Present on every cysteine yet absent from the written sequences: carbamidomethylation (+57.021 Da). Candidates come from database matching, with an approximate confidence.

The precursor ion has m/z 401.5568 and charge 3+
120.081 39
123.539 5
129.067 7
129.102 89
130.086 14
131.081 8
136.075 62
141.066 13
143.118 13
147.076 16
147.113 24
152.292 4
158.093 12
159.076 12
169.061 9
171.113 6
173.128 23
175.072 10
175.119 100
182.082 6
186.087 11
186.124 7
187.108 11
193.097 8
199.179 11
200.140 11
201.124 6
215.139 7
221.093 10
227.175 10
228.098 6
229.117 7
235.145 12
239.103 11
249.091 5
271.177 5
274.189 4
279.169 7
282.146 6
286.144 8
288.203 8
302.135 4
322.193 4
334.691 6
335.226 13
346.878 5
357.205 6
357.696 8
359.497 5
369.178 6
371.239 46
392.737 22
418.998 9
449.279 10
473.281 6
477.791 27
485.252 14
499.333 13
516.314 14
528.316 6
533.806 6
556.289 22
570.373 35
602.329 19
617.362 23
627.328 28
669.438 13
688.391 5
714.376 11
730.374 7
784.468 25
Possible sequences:
- M(+15.99)TGIDVAKPVR (0.99)
Modified residues: oxidation on M1 | Calculated monoisotopic mass: 1201.6489 Da | Precursor mass error: -0.3 ppm | Explained intensity: 33% | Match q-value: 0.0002 | Precursor neutral mass: 1201.649 Da
Ion assignments: y1-NH3+ = 158.093; y1+ = 175.119; y3++ = 186.124; a2+ = 221.093; b2+ = 249.091; y2+ = 274.189; y6++ = 335.226; y3+ = 371.239; y7++ = 392.737; y8++ = 449.279; y9++ = 477.791; y4+ = 499.333; y10++ = 528.316; y5+ = 570.373; y6+ = 669.438; y7+ = 784.468

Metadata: Digestion: trypsin. The experiment used Q Exactive HF as its mass spectrometer.